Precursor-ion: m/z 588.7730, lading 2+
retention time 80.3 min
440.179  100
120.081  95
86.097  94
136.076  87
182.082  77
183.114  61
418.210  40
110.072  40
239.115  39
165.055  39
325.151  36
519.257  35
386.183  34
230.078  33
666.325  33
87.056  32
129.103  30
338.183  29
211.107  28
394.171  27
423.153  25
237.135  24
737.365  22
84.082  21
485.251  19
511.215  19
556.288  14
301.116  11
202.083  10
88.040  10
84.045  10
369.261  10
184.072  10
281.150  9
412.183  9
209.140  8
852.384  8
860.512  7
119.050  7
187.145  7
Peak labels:
  84.05 a1+
  87.06 imm(N)
  88.04 imm(D)
  110.07 imm(H)
  120.08 imm(F)
  136.08 imm(Y)
  182.08 y1+
  183.11 a2+
  202.08 int ND-CO
  209.14 int HV-CO
  211.11 b2+
  230.08 int ND
  237.14 int HV
  239.12 int TH
  281.15 y2+
  301.12 int NDA
  325.15 b3+
  338.18 int THV
  386.18 int FTH
  412.18 a4+
  418.21 y3+
  423.15 b4-NH3+
  440.18 b4+
  485.25 int FTHV
  511.22 b5+
  519.26 y4+
  666.33 y5+
  737.37 y6+
  852.38 y7+
Call: (pyro)-QVNDAFTHVY
Confidence: almost certain, 99%
Modified residues: cyclisation to pyroglutamate on the N-terminus
Molecular formula: C54H73N13O17
Backbone bonds with an ion: 8 of 9
Organism: Homo sapiens

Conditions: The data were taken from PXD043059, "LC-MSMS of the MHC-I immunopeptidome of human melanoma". Organism of origin: Homo sapiens. Recorded for this sample: extract: MHC class I immunoprecipitated peptides. Digestion: none; peptides measured without protease treatment. Tandem mass spectra were obtained on orbitrap.